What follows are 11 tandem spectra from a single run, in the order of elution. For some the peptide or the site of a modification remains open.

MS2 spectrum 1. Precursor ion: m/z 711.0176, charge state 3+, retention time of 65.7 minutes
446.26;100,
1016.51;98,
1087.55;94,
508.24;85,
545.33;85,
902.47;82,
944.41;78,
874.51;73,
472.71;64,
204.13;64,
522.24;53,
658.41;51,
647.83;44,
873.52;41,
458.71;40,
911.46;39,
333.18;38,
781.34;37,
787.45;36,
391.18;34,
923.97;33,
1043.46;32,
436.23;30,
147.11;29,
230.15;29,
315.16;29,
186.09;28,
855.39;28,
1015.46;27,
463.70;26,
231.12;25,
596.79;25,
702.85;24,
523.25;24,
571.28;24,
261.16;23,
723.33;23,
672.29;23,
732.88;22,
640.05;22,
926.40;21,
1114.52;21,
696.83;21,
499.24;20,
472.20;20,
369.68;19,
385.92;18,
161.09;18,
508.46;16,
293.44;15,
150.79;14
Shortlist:
1) STKHPDDYVANDELVLEGK picked at isotope +1 (0.99)
Interpreted peaks:
446.26;100 [y4],
1016.51;98 [y9],
1087.55;94 [y10],
508.24;85 [?],
545.33;85 [y5],
902.47;82 [y8],
944.41;78 [b8],
874.51;73 [?],
472.71;64 [b8(2+)],
204.13;64 [y2],
522.24;53 [b9(2+)],
658.41;51 [y6],
647.83;44 [?],
873.52;41 [?],
458.71;40 [?],
911.46;39 [?],
333.18;38 [y3],
781.34;37 [b7],
787.45;36 [y7],
391.18;34 [b7(2+)],
923.97;33 [?],
1043.46;32 [b9],
436.23;30 [b4-H2O],
147.11;29 [y1],
230.15;29 [int. TK],
315.16;29 [y3-H2O],
186.09;28 [int. AN],
855.39;28 [?],
1015.46;27 [?],
463.70;26 [b8-H2O(2+)],
231.12;25 [?],
596.79;25 [?],
702.85;24 [?],
523.25;24 [?],
571.28;24 [?],
261.16;23 [?],
723.33;23 [?],
672.29;23 [b12(2+)],
732.88;22 [?],
640.05;22 [?],
926.40;21 [b8-H2O],
1114.52;21 [b10],
696.83;21 [?],
499.24;20 [?],
472.20;20 [int. NDEL],
369.68;19 [?],
385.92;18 [?],
161.09;18 [a2],
508.46;16 [?],
293.44;15 [?],
150.79;14 [?]

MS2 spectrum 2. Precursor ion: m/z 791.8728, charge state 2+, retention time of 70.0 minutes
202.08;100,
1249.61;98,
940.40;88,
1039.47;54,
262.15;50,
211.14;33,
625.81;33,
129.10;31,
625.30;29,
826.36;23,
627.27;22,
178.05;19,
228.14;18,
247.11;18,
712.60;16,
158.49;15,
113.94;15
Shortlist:
1) SNMPLVNAQSYDSR picked at isotope +1 (0.99)
Interpreted peaks:
202.08;100 [b2],
1249.61;98 [y11],
940.40;88 [y8],
1039.47;54 [y9],
262.15;50 [y2],
211.14;33 [int. PL],
625.81;33 [?],
129.10;31 [?],
625.30;29 [y11(2+)],
826.36;23 [y7],
627.27;22 [y5],
178.05;19 [?],
228.14;18 [?],
247.11;18 [?],
712.60;16 [?],
158.49;15 [?],
113.94;15 [?]

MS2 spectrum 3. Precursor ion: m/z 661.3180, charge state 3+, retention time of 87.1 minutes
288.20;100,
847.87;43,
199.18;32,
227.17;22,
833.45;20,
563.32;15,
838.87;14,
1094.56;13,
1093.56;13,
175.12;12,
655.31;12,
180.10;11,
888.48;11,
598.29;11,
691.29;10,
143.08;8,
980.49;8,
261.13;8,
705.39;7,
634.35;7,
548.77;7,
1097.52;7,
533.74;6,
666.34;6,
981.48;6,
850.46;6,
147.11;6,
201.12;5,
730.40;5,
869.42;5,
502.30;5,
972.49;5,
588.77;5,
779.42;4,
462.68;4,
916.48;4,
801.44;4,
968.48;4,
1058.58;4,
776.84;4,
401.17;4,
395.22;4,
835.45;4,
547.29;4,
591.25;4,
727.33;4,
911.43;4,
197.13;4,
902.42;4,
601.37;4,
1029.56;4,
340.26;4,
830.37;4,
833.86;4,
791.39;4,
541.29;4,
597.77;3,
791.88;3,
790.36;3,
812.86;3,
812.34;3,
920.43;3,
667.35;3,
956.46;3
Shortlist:
1) AAEELEKDGISAEVVDLR with a calcium ion in place of two protons (+37.947 Da) (unlocalised) (0.90)
Interpreted peaks:
288.20;100 [y2],
847.87;43 [b16(2+)],
199.18;32 [?],
227.17;22 [?],
833.45;20 [?],
563.32;15 [?],
838.87;14 [b16-H2O(2+)],
1094.56;13 [?],
1093.56;13 [?],
175.12;12 [y1],
655.31;12 [p-H2O(3+)],
180.10;11 [?],
888.48;11 [y8],
598.29;11 [?],
691.29;10 [b13(2+)],
143.08;8 [b2],
980.49;8 [?],
261.13;8 [?],
705.39;7 [?],
634.35;7 [?],
548.77;7 [?],
1097.52;7 [?],
533.74;6 [?],
666.34;6 [?],
981.48;6 [?],
850.46;6 [?],
147.11;6 [?],
201.12;5 [int. IS],
730.40;5 [y6],
869.42;5 [?],
502.30;5 [y4],
972.49;5 [?],
588.77;5 [?],
779.42;4 [?],
462.68;4 [b8(2+)],
916.48;4 [?],
801.44;4 [y7],
968.48;4 [?],
1058.58;4 [y10],
776.84;4 [?],
401.17;4 [b4],
395.22;4 [?],
835.45;4 [?],
547.29;4 [?],
591.25;4 [b11(2+)],
727.33;4 [?],
911.43;4 [y16-H2O(2+)],
197.13;4 [?],
902.42;4 [?],
601.37;4 [y5],
1029.56;4 [?],
340.26;4 [?],
830.37;4 [?],
833.86;4 [?],
791.39;4 [y14(2+)],
541.29;4 [?],
597.77;3 [?],
791.88;3 [?],
790.36;3 [b15(2+)],
812.86;3 [?],
812.34;3 [?],
920.43;3 [y16(2+)],
667.35;3 [?],
956.46;3 [?]

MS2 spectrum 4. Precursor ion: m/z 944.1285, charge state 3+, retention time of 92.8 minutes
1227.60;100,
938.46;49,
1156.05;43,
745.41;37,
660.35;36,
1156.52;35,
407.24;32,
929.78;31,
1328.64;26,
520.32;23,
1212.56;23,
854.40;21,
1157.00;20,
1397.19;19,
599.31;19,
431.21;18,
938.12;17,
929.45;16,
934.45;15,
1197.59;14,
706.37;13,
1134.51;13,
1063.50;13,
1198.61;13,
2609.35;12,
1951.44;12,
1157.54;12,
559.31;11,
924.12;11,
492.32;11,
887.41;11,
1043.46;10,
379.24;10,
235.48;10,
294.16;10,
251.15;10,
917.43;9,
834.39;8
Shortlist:
1) LGVHIADVSHYVTENSPIDKEALER with a calcium ion in place of two protons (+37.947 Da); the site is not settled (0.40)
Interpreted peaks:
1227.60;100 [?],
938.46;49 [p-NH3(3+)],
1156.05;43 [y20(2+)],
745.41;37 [y6],
660.35;36 [?],
1156.52;35 [?],
407.24;32 [b4],
929.78;31 [?],
1328.64;26 [b24(2+)],
520.32;23 [b5],
1212.56;23 [y21(2+)],
854.40;21 [y22(3+)],
1157.00;20 [?],
1397.19;19 [?],
599.31;19 [y5-H2O],
431.21;18 [?],
938.12;17 [p-H2O(3+)],
929.45;16 [?],
934.45;15 [?],
1197.59;14 [?],
706.37;13 [?],
1134.51;13 [?],
1063.50;13 [?],
1198.61;13 [?],
2609.35;12 [?],
1951.44;12 [?],
1157.54;12 [?],
559.31;11 [?],
924.12;11 [?],
492.32;11 [?],
887.41;11 [?],
1043.46;10 [b19(2+)],
379.24;10 [a4],
235.48;10 [?],
294.16;10 [int. GVH],
251.15;10 [?],
917.43;9 [?],
834.39;8 [?]

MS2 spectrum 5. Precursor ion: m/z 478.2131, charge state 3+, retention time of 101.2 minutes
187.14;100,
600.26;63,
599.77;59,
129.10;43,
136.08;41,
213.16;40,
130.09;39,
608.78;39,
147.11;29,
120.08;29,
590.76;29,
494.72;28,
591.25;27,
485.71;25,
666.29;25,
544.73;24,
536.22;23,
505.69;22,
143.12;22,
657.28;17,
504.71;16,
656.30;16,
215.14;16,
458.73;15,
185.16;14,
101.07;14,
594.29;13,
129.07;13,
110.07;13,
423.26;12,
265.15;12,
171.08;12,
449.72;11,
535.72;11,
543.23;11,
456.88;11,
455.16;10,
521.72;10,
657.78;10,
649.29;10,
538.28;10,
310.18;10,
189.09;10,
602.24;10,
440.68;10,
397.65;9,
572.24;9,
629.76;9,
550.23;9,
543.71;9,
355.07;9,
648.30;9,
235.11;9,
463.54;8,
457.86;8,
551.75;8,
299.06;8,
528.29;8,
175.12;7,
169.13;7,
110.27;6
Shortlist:
1) TDNADNLLDLYK and a calcium ion in place of two protons (+37.947 Da), position not fixed by the fragments (0.90)
Interpreted peaks:
187.14;100 [?],
600.26;63 [y10-NH3(2+)],
599.77;59 [y10-H2O(2+)],
129.10;43 [y1-H2O],
136.08;41 [imm Y],
213.16;40 [?],
130.09;39 [y1-NH3],
608.78;39 [y10(2+)],
147.11;29 [y1],
120.08;29 [?],
590.76;29 [?],
494.72;28 [?],
591.25;27 [?],
485.71;25 [?],
666.29;25 [y11(2+)],
544.73;24 [?],
536.22;23 [?],
505.69;22 [?],
143.12;22 [?],
657.28;17 [y11-H2O(2+)],
504.71;16 [?],
656.30;16 [?],
215.14;16 [?],
458.73;15 [y7(2+)],
185.16;14 [?],
101.07;14 [?],
594.29;13 [?],
129.07;13 [?],
110.07;13 [?],
423.26;12 [y3],
265.15;12 [?],
171.08;12 [?],
449.72;11 [y7-H2O(2+)],
535.72;11 [?],
543.23;11 [?],
456.88;11 [?],
455.16;10 [?],
521.72;10 [?],
657.78;10 [y11-NH3(2+)],
649.29;10 [?],
538.28;10 [?],
310.18;10 [y2],
189.09;10 [a2],
602.24;10 [?],
440.68;10 [?],
397.65;9 [?],
572.24;9 [?],
629.76;9 [?],
550.23;9 [?],
543.71;9 [?],
355.07;9 [?],
648.30;9 [?],
235.11;9 [?],
463.54;8 [?],
457.86;8 [?],
551.75;8 [?],
299.06;8 [?],
528.29;8 [?],
175.12;7 [?],
169.13;7 [?],
110.27;6 [?]

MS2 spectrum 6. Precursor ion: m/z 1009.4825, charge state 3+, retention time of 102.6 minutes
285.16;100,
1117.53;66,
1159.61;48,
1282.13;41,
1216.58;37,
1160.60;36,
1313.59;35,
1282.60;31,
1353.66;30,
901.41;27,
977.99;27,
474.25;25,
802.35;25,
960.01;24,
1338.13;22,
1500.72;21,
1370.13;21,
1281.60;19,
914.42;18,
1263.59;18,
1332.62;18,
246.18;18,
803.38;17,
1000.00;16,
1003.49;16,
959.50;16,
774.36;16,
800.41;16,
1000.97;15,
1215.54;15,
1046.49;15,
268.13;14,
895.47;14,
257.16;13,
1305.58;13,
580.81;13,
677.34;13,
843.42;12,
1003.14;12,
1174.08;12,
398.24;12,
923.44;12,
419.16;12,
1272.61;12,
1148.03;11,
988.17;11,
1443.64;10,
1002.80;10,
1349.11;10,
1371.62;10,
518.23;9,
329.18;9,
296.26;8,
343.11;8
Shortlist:
1) NGLLTDDM[+15.9949]DDLRDFQVPYARPAEEVK picked at isotope +3 (0.45)
2) NGLLTDDM[+15.9949]DDLRDFQ[+0.9840]VPYARPAEEVK picked at isotope +2 (0.15)
A deamidated peptide is hard to tell from a heavier isotope of the unmodified one.
Interpreted peaks, assuming the first:
285.16;100 [b3],
1117.53;66 [?],
1159.61;48 [y10],
1282.13;41 [?],
1216.58;37 [b21-NH3(2+)],
1160.60;36 [?],
1313.59;35 [y22(2+)],
1282.60;31 [?],
1353.66;30 [?],
901.41;27 [?],
977.99;27 [?],
474.25;25 [?],
802.35;25 [?],
960.01;24 [y16(2+) 13C],
1338.13;22 [?],
1500.72;21 [?],
1370.13;21 [y23(2+)],
1281.60;19 [y22-CH4SO(2+)],
914.42;18 [?],
1263.59;18 [?],
1332.62;18 [?],
246.18;18 [y2],
803.38;17 [?],
1000.00;16 [?],
1003.49;16 [?],
959.50;16 [y16(2+)],
774.36;16 [?],
800.41;16 [?],
1000.97;15 [?],
1215.54;15 [?],
1046.49;15 [?],
268.13;14 [b3-NH3],
895.47;14 [?],
257.16;13 [a3],
1305.58;13 [?],
580.81;13 [?],
677.34;13 [?],
843.42;12 [?],
1003.14;12 [?],
1174.08;12 [?],
398.24;12 [b4],
923.44;12 [?],
419.16;12 [?],
1272.61;12 [?],
1148.03;11 [?],
988.17;11 [?],
1443.64;10 [?],
1002.80;10 [p-NH3(3+)],
1349.11;10 [?],
1371.62;10 [?],
518.23;9 [?],
329.18;9 [?],
296.26;8 [?],
343.11;8 [?]

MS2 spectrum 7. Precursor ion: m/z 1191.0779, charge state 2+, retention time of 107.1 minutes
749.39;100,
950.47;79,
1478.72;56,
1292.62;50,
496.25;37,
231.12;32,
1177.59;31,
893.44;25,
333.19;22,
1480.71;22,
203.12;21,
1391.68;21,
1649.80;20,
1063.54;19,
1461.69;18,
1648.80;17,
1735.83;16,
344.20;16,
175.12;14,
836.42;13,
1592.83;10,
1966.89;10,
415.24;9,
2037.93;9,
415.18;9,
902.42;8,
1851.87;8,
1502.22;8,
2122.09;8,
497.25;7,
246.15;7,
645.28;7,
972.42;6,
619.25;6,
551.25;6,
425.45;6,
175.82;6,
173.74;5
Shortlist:
1) MVIADDSGLSVDNLGGSPGVYSAR picked at isotope +1 (0.99)
Interpreted peaks:
749.39;100 [y7],
950.47;79 [y10],
1478.72;56 [y15],
1292.62;50 [y13],
496.25;37 [y4],
231.12;32 [b2],
1177.59;31 [y12],
893.44;25 [y9],
333.19;22 [y3],
1480.71;22 [?],
203.12;21 [a2],
1391.68;21 [y14],
1649.80;20 [y17 13C],
1063.54;19 [y11],
1461.69;18 [y15-NH3],
1648.80;17 [y17],
1735.83;16 [y18],
344.20;16 [b3],
175.12;14 [y1],
836.42;13 [y8],
1592.83;10 [?],
1966.89;10 [?],
415.24;9 [b4],
2037.93;9 [?],
415.18;9 [int. IADD],
902.42;8 [b9],
1851.87;8 [?],
1502.22;8 [?],
2122.09;8 [?],
497.25;7 [?],
246.15;7 [y2],
645.28;7 [b6],
972.42;6 [?],
619.25;6 [?],
551.25;6 [?],
425.45;6 [?],
175.82;6 [?],
173.74;5 [?]

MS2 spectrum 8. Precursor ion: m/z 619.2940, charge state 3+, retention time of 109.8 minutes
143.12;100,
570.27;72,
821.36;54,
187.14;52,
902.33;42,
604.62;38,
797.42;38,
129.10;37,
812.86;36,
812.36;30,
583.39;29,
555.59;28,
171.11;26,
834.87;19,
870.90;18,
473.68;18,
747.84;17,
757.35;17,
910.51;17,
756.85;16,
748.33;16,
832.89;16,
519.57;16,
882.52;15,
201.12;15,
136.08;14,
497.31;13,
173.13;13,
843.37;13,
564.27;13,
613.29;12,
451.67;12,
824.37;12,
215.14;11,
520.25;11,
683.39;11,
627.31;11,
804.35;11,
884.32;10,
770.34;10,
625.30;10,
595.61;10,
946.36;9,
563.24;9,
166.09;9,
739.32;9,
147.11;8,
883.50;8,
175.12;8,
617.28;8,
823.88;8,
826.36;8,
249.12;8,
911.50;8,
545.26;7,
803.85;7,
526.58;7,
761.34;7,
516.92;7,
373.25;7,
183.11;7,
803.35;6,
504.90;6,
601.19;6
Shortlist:
1) AVENRLNIPFTPGEGGF and a calcium ion in place of two protons (+37.947 Da), position not fixed by the fragments (0.40)
Interpreted peaks:
143.12;100 [a2],
570.27;72 [?],
821.36;54 [?],
187.14;52 [?],
902.33;42 [?],
604.62;38 [?],
797.42;38 [b7],
129.10;37 [?],
812.86;36 [?],
812.36;30 [?],
583.39;29 [?],
555.59;28 [?],
171.11;26 [b2],
834.87;19 [y15-NH3(2+)],
870.90;18 [?],
473.68;18 [?],
747.84;17 [?],
757.35;17 [?],
910.51;17 [b8],
756.85;16 [?],
748.33;16 [?],
832.89;16 [?],
519.57;16 [y14(3+)],
882.52;15 [a8],
201.12;15 [?],
136.08;14 [?],
497.31;13 [?],
173.13;13 [?],
843.37;13 [y15(2+)],
564.27;13 [?],
613.29;12 [p-H2O(3+)],
451.67;12 [?],
824.37;12 [?],
215.14;11 [?],
520.25;11 [?],
683.39;11 [?],
627.31;11 [?],
804.35;11 [?],
884.32;10 [?],
770.34;10 [y14-NH3(2+)],
625.30;10 [?],
595.61;10 [y16(3+)],
946.36;9 [y9],
563.24;9 [?],
166.09;9 [y1],
739.32;9 [?],
147.11;8 [?],
883.50;8 [?],
175.12;8 [?],
617.28;8 [?],
823.88;8 [?],
826.36;8 [?],
249.12;8 [?],
911.50;8 [?],
545.26;7 [?],
803.85;7 [?],
526.58;7 [?],
761.34;7 [?],
516.92;7 [?],
373.25;7 [?],
183.11;7 [?],
803.35;6 [?],
504.90;6 [?],
601.19;6 [y6]

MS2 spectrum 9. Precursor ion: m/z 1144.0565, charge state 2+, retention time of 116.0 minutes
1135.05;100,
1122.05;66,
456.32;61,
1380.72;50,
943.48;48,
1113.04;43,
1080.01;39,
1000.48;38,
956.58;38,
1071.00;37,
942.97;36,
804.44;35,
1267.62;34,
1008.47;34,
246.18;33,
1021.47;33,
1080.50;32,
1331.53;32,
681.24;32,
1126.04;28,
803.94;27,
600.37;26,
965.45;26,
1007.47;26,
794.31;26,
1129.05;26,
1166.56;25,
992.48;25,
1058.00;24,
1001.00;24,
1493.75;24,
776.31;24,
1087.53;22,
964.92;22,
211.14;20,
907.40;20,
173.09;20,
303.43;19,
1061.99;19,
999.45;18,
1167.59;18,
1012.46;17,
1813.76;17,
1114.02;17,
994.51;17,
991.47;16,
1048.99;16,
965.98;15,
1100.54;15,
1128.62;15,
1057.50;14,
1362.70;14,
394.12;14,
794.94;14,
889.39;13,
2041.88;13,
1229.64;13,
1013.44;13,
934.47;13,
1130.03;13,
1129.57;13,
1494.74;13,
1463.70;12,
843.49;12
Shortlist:
1) TADDYDLILTGDLSGVGSPIVK with a calcium ion in place of two protons (+37.947 Da) (unlocalised) (0.90)
Interpreted peaks:
1135.05;100 [p-H2O(2+)],
1122.05;66 [?],
456.32;61 [y4],
1380.72;50 [?],
943.48;48 [y18(2+) 13C],
1113.04;43 [?],
1080.01;39 [?],
1000.48;38 [y19(2+)],
956.58;38 [y10],
1071.00;37 [?],
942.97;36 [y18(2+)],
804.44;35 [y16(2+) 13C],
1267.62;34 [y13],
1008.47;34 [?],
246.18;33 [y2],
1021.47;33 [?],
1080.50;32 [?],
1331.53;32 [b12],
681.24;32 [b6],
1126.04;28 [?],
803.94;27 [y16(2+)],
600.37;26 [y6],
965.45;26 [?],
1007.47;26 [?],
794.31;26 [b7],
1129.05;26 [?],
1166.56;25 [y12],
992.48;25 [?],
1058.00;24 [y20(2+)],
1001.00;24 [?],
1493.75;24 [?],
776.31;24 [b7-H2O],
1087.53;22 [?],
964.92;22 [?],
211.14;20 [int. PI],
907.40;20 [b8],
173.09;20 [b2],
303.43;19 [?],
1061.99;19 [?],
999.45;18 [?],
1167.59;18 [?],
1012.46;17 [?],
1813.76;17 [b18-H2O],
1114.02;17 [?],
994.51;17 [?],
991.47;16 [?],
1048.99;16 [y20-H2O(2+)],
965.98;15 [?],
1100.54;15 [?],
1128.62;15 [?],
1057.50;14 [?],
1362.70;14 [y14-H2O],
394.12;14 [int. DDY],
794.94;14 [y16-H2O(2+)],
889.39;13 [b8-H2O],
2041.88;13 [?],
1229.64;13 [?],
1013.44;13 [?],
934.47;13 [y18-NH3(2+)],
1130.03;13 [?],
1129.57;13 [?],
1494.74;13 [?],
1463.70;12 [?],
843.49;12 [y9]

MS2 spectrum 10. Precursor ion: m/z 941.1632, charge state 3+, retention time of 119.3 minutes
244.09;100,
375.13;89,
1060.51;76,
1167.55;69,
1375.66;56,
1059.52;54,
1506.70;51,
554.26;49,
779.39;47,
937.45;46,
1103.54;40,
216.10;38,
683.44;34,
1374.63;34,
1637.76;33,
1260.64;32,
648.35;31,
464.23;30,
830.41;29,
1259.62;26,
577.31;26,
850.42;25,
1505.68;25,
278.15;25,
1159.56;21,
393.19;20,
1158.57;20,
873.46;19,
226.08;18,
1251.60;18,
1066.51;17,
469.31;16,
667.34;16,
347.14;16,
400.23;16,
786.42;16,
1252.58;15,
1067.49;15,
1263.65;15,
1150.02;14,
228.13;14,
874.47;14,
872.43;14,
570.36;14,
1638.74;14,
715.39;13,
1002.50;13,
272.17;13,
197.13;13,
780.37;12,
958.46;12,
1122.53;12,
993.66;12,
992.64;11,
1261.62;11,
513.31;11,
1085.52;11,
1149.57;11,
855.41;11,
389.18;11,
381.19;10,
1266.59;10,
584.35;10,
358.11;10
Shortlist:
1) TLKLNIPVISAGMDTVTESAMAIAM[+15.9949]AR picked at isotope +1 (0.90)
Interpreted peaks:
244.09;100 [?],
375.13;89 [int. AGMD],
1060.51;76 [y21-H2O(2+)],
1167.55;69 [y11],
1375.66;56 [?],
1059.52;54 [?],
1506.70;51 [?],
554.26;49 [?],
779.39;47 [y7],
937.45;46 [y9],
1103.54;40 [?],
216.10;38 [int. SAG],
683.44;34 [b6],
1374.63;34 [?],
1637.76;33 [?],
1260.64;32 [?],
648.35;31 [y6],
464.23;30 [y4],
830.41;29 [?],
1259.62;26 [?],
577.31;26 [y5],
850.42;25 [y8],
1505.68;25 [?],
278.15;25 [?],
1159.56;21 [?],
393.19;20 [y3],
1158.57;20 [?],
873.46;19 [y9-CH4SO],
226.08;18 [?],
1251.60;18 [?],
1066.51;17 [y10],
469.31;16 [int. LKLN],
667.34;16 [?],
347.14;16 [int. SAGM],
400.23;16 [y4-CH4SO],
786.42;16 [?],
1252.58;15 [?],
1067.49;15 [?],
1263.65;15 [?],
1150.02;14 [?],
228.13;14 [?],
874.47;14 [?],
872.43;14 [?],
570.36;14 [b5],
1638.74;14 [?],
715.39;13 [y7-CH4SO],
1002.50;13 [y10-CH4SO],
272.17;13 [?],
197.13;13 [b2-H2O],
780.37;12 [?],
958.46;12 [?],
1122.53;12 [?],
993.66;12 [?],
992.64;11 [b9],
1261.62;11 [?],
513.31;11 [y5-CH4SO],
1085.52;11 [?],
1149.57;11 [?],
855.41;11 [?],
389.18;11 [?],
381.19;10 [?],
1266.59;10 [?],
584.35;10 [y6-CH4SO],
358.11;10 [?]

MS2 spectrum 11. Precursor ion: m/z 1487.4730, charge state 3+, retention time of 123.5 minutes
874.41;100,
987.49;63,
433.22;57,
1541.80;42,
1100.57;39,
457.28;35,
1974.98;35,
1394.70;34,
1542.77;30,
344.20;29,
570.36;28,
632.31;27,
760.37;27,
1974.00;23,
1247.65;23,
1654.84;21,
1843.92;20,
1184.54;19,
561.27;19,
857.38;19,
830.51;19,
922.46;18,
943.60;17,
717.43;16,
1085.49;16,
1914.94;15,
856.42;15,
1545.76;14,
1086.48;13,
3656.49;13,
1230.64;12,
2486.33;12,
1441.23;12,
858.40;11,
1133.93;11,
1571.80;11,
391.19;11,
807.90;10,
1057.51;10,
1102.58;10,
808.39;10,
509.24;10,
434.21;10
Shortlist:
1) VEPAQETSGWVTFLTTIIPFVIIFILFFFLLNQAQGGGSR picked at isotope +3 (0.90)
Interpreted peaks:
874.41;100 [y9],
987.49;63 [y10],
433.22;57 [y5],
1541.80;42 [y14],
1100.57;39 [y11],
457.28;35 [int. IPFV],
1974.98;35 [?],
1394.70;34 [y13],
1542.77;30 [?],
344.20;29 [int. PFV],
570.36;28 [int. PFVII],
632.31;27 [y7],
760.37;27 [y8],
1974.00;23 [b18],
1247.65;23 [y12],
1654.84;21 [y15],
1843.92;20 [b17-NH3],
1184.54;19 [b11],
561.27;19 [y6],
857.38;19 [y9-NH3],
830.51;19 [?],
922.46;18 [?],
943.60;17 [?],
717.43;16 [int. PFVIIF],
1085.49;16 [b10],
1914.94;15 [?],
856.42;15 [?],
1545.76;14 [b14],
1086.48;13 [?],
3656.49;13 [?],
1230.64;12 [?],
2486.33;12 [?],
1441.23;12 [?],
858.40;11 [?],
1133.93;11 [?],
1571.80;11 [?],
391.19;11 [?],
807.90;10 [?],
1057.51;10 [?],
1102.58;10 [?],
808.39;10 [?],
509.24;10 [?],
434.21;10 [?]

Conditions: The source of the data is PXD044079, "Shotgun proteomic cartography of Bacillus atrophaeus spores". The sample analysed here came from Bacillus atrophaeus ATCC 9372. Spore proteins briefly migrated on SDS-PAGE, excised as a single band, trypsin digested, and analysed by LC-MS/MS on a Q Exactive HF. Peptides were produced with trypsin as the protease. Instrument of acquisition: Q Exactive HF.